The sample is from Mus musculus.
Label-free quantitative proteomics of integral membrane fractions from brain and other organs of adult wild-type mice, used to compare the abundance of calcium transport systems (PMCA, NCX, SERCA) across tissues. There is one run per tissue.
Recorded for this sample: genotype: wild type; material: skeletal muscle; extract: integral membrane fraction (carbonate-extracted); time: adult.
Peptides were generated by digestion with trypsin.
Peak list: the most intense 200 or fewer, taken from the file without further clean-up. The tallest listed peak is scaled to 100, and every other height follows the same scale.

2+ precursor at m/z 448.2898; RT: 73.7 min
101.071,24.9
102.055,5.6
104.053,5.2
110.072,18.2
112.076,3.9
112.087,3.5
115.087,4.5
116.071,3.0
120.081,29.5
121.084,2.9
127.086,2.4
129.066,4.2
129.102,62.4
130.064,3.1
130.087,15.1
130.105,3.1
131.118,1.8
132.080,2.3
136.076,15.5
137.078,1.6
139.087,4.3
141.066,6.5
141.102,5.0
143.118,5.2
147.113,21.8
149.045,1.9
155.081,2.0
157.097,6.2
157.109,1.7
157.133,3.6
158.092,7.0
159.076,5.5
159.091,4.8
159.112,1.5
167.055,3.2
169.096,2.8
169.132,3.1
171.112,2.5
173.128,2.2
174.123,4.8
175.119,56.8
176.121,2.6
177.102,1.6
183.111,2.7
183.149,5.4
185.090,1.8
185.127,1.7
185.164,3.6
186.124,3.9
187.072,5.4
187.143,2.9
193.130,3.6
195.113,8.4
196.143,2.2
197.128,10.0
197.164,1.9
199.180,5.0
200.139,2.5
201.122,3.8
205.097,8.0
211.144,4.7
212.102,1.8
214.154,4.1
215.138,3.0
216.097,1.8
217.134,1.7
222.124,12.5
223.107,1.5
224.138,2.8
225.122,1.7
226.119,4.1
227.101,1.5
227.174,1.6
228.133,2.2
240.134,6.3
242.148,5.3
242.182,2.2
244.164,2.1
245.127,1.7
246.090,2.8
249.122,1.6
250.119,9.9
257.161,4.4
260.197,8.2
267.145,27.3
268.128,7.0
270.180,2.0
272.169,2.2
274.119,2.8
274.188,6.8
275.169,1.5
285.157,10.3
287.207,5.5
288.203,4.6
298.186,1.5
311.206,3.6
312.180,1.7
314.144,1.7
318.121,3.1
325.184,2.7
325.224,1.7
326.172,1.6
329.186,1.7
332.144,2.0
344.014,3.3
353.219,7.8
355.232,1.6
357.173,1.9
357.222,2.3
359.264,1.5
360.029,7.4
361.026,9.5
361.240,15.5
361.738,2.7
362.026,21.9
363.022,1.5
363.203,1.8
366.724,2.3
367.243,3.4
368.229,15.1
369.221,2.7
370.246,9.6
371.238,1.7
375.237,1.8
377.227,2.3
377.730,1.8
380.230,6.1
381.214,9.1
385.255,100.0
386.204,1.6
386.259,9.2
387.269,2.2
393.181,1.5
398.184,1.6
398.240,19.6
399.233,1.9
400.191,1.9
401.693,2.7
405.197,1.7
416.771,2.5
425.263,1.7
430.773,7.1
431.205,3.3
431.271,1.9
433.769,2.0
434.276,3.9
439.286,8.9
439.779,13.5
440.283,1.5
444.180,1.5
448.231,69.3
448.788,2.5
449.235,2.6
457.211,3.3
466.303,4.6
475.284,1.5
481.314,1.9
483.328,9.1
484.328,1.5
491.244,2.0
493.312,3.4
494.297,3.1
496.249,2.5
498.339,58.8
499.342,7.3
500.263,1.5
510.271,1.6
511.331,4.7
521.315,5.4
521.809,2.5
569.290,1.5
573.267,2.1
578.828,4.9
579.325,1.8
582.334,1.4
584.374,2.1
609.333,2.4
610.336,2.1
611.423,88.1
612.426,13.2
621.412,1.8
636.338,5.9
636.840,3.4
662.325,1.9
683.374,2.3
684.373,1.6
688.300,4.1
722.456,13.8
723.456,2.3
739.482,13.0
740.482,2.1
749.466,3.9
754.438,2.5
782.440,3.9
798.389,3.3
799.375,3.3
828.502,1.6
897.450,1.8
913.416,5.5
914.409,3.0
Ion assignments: 101.071 -> imm Q, 112.087 -> imm R-NH3, 129.102 -> a(1)+, 130.105 -> a(1)+ 13C, 157.097 -> b(1)+, 157.109 -> y(1)-H2O+, 158.092 -> y(1)-NH3+, 175.119 -> y(1)+, 176.121 -> y(1)+ 13C, 183.149 -> internal IP-CO, 199.180 -> internal LI-CO, 211.144 -> internal IP, 214.154 -> internal QL-CO, 227.174 -> internal LI, 242.148 -> internal QL, 257.161 -> a(2)+, 267.145 -> b(2)-H2O+, 268.128 -> b(2)-NH3+, 285.157 -> b(2)+, 288.203 -> y(2)+, 355.232 -> internal QLI, 367.243 -> y(3)-H2O+, 368.229 -> y(3)-NH3+, 370.246 -> y(6)++, 380.230 -> b(3)-H2O+, 381.214 -> b(3)-NH3+, 385.255 -> y(3)+, 386.259 -> y(3)+ 13C, 398.240 -> b(3)+, 439.286 -> p-H2O++, 439.779 -> p-NH3++, 440.283 -> p-NH3++ 13C, 481.314 -> y(4)-NH3+, 493.312 -> b(4)-H2O+, 494.297 -> b(4)-NH3+, 498.339 -> y(4)+, 499.342 -> y(4)+ 13C, 611.423 -> y(5)+, 612.426 -> y(5)+ 13C, 722.456 -> y(6)-NH3+, 723.456 -> y(6)-NH3+ 13C, 739.482 -> y(6)+, 740.482 -> y(6)+ 13C
Best candidate: [Formyl]-KQLIPIR, 90%
Mods: formylation on the N-terminus | Calculated mass: 894.5651 Da | Bonds covered: 6 of 6 | From protein: Junctophilin-1 (Jph1, Q9ET80) | Taxon: Mus musculus